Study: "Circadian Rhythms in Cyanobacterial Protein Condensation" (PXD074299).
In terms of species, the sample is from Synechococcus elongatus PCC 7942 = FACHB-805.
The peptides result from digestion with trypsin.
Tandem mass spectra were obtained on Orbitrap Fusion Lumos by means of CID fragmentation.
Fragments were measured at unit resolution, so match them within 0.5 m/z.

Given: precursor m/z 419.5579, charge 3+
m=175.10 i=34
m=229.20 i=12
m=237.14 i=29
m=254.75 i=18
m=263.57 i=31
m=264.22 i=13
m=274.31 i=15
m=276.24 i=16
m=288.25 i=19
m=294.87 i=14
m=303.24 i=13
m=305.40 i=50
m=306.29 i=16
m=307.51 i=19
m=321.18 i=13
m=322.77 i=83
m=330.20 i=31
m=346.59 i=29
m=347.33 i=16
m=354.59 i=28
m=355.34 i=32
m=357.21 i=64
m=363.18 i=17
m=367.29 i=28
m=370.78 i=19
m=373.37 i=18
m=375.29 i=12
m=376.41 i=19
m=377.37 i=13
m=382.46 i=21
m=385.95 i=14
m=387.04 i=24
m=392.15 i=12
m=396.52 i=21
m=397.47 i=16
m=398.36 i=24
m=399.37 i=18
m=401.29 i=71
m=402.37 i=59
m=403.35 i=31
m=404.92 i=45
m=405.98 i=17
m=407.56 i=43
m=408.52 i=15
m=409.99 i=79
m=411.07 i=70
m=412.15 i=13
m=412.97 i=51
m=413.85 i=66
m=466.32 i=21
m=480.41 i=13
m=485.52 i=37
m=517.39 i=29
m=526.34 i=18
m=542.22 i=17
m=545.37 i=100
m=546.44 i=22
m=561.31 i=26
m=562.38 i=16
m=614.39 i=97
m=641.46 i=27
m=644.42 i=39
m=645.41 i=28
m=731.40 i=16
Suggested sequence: (tmt)-TWVDDHVR (probable)
Modifications: a TMT 6/10/11-plex tag on the N-terminus; Elemental formula: C53[13C]4H86N15[15N]O16; Calculated mass: 1255.6512 Da; Precursor mass error: +0.5 ppm; Intensity explained: 16%; Cleavages seen: 5 of 7; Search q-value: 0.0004; Observed mass: 1255.652 Da
Matched peaks: y1 175.10, y2 274.31, y4 526.34, y4++ 263.57, y5++ 321.18, y6++ 370.78, b2 517.39, b4 731.40, b4-H2O++ 357.21, a1 303.24, precursor-H2O+++ 413.85